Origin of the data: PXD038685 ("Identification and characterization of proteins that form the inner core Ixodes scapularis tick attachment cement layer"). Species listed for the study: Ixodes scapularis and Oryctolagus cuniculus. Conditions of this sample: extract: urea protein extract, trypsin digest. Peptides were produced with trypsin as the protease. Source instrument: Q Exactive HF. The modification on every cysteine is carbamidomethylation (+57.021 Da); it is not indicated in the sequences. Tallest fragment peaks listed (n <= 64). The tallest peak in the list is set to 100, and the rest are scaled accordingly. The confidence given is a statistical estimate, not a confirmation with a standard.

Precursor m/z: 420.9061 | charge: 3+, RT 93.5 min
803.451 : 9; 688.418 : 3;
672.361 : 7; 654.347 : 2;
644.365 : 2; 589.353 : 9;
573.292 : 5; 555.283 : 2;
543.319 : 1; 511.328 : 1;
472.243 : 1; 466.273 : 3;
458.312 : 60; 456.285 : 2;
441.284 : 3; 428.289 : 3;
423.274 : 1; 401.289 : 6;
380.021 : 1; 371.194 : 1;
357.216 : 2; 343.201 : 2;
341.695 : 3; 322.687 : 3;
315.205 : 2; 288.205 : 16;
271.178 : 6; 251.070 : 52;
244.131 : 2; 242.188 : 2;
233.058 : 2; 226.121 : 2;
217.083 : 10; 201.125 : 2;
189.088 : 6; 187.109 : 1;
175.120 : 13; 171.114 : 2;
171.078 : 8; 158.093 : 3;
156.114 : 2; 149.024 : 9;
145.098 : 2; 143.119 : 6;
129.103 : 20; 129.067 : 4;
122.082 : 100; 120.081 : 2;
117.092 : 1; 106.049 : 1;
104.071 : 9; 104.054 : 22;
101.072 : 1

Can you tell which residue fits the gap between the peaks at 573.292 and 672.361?
A difference of 99.069 is observed; it matches valine (V), residue mass 99.068.

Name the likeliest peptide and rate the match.
TDIKDVMGILR 99%

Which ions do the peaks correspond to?
  104.05 imm(M)
  143.12 internal-GI-CO
  158.09 y1-NH3+
  171.11 internal-GI
  175.12 y1+
  189.09 a2+
  217.08 b2+
  242.19 internal-IK
  244.13 internal-KD
  271.18 y2-NH3+
  288.21 y2+
  343.20 internal-KDV
  357.22 internal-DIK
  401.29 y3+
  441.28 y4-NH3+
  456.29 internal-IKDV
  458.31 y4+
  466.27 y8++
  472.24 internal-DIKD
  555.28 b5-H2O+
  573.29 b5+
  589.35 y5+
  644.37 a6+
  654.35 b6-H2O+
  672.36 b6+
  688.42 y6+
  803.45 y7+

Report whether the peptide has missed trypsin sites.
No cut occurred after K4, so the count is 1.

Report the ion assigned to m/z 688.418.
At m/z 688.418: y6+, corresponding to the last 6 residues (VMGILR), charge 1+.